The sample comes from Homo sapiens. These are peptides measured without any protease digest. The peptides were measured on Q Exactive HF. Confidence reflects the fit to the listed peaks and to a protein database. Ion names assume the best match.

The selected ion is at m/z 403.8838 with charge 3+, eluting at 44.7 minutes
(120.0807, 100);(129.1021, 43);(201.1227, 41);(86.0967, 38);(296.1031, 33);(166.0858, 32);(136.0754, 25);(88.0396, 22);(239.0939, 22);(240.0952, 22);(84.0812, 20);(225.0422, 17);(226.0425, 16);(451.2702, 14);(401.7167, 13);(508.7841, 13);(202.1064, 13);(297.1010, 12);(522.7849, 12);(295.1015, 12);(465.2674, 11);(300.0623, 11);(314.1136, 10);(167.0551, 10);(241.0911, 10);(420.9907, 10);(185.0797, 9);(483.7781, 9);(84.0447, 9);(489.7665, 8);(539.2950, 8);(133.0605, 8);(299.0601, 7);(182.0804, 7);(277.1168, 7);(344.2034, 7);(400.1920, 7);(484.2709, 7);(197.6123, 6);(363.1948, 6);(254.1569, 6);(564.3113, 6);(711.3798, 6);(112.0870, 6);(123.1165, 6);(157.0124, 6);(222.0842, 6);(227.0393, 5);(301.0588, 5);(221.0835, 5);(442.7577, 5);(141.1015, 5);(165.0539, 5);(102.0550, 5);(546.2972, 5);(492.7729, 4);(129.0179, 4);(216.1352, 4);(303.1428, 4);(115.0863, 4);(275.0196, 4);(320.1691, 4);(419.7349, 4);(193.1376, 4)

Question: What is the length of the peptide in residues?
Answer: Peptide length = 9 residues.

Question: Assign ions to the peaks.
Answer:
166.0858 y1
564.3113 y4
711.3798 y5
483.7781 y7++
400.1920 b3
401.7167 b6++
522.7849 b8++
277.1168 y2-H2O
546.2972 y4-H2O
539.2950 y8-NH3++
88.0396 a1
84.0447 Imm-E-H2O
86.0967 Imm-L/I
102.0550 Imm-E
112.0870 Imm-R-NH3
120.0807 Imm-F

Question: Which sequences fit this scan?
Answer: DQRVFRLEF (confident)

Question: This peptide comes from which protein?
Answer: RNA polymerase-associated protein RTF1 homolog (RTF1, Q92541), residues 433 to 441.

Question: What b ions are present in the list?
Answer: b3, b6 and b8.

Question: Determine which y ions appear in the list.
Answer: y1, y4, y5 and y7.